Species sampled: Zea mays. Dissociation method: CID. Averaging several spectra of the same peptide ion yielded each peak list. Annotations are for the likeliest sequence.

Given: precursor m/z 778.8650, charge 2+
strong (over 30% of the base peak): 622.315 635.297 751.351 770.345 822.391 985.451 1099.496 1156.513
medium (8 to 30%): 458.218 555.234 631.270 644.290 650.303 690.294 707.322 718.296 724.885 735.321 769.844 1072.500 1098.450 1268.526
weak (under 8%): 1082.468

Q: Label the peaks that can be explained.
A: 622.315 is y6; 751.351 is y7; 822.391 is y8; 985.451 is y9; 1099.496 is y10; 1156.513 is y11; 635.297 is y12^2+; 458.218 is b5; 735.321 is b7; 1098.450 is b10; 1082.468 is y10-NH3; 555.234 is b6-NH3; 718.296 is b7-NH3; 707.322 is a7; 769.844 is prec-H2O^2+; 770.345 is prec-NH3^2+

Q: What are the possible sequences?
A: ASELGNYAEYSGAPK
Probability correct: 0.99